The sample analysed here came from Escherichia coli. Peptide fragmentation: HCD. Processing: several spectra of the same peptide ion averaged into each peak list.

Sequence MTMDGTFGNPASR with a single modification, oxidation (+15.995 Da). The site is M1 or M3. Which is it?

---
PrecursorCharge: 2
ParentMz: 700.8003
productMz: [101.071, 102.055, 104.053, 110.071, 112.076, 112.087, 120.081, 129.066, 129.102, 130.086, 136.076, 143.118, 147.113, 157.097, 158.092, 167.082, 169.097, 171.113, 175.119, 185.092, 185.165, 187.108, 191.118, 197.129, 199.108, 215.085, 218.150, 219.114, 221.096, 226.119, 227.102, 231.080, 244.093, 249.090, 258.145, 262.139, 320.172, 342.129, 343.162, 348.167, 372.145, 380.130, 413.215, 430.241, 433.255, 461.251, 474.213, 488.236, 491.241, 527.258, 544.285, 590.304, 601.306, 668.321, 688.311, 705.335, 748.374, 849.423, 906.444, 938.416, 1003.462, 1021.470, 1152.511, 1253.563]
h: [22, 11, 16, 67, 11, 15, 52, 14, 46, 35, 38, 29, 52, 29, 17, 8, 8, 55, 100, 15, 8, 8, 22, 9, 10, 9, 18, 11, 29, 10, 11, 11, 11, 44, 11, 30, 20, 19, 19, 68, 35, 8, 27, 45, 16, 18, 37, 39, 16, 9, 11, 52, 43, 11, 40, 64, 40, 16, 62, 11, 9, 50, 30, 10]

The observation of b2 at 249.090, y11 at 1152.511 and y12 at 1253.563 is consistent with M1 and inconsistent with M3. So it is M1: M(ox)TMDGTFGNPASR.

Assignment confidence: 99%
Peak labels: 175.119 y1; 906.444 y9; 120.081 imm(F); 1021.470 y10; 430.241 y4; 249.090 b2; 601.306 y6; 748.374 y7; 1152.511 y11; 221.096 a2; 413.215 y4-NH3; 158.092 y1-NH3; 104.053 imm(M); 849.423 y8; 185.092 b2-CH4SO; 112.087 imm(R-NH3); 231.080 b2-H2O; 544.285 y5; 1253.563 y12; 1003.462 y10-H2O; 527.258 y5-NH3; 380.130 b3